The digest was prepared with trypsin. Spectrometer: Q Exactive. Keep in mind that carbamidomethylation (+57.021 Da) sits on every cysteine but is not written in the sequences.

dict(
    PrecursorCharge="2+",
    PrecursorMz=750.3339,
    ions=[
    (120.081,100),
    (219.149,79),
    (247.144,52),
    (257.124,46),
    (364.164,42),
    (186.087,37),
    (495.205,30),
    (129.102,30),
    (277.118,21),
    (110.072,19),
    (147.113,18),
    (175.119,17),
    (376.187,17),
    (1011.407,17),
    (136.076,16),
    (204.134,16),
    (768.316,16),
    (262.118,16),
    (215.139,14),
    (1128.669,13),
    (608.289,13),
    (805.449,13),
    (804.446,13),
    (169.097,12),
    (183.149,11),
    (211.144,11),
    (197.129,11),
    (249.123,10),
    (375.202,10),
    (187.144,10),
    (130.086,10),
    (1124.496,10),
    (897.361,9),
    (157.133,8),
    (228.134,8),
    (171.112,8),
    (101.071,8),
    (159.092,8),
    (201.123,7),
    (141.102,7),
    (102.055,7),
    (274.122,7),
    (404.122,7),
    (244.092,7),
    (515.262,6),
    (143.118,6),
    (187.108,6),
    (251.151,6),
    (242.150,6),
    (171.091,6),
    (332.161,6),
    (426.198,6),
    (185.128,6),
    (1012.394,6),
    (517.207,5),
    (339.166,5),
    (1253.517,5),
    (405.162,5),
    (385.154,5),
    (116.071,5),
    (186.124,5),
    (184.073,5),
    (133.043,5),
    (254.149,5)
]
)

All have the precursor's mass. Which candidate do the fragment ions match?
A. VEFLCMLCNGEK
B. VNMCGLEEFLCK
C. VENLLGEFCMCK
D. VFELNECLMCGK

D, namely VFELNECLMCGK. Matched ions (b and y): 5 for A, 1 for B, 1 for C and 11 for D.

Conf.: 0.99
Assigned peaks:
102.06	immonium E
120.08	immonium F
129.10	y1-H2O+
130.09	y1-NH3+
133.04	immonium C(cam)
147.11	y1+
186.12	y2-H2O+
187.11	y2-NH3+
204.13	y2+
219.15	a2+
228.13	internal LN
244.09	internal NE
247.14	b2+
249.12	internal FE-CO
274.12	internal CL
277.12	internal FE
364.16	y3+
376.19	b3+
404.12	internal NEC
405.16	internal CLM
495.21	y4+
517.21	internal LNEC
608.29	y5+
768.32	y6+
897.36	y7+
1011.41	y8+
1124.50	y9+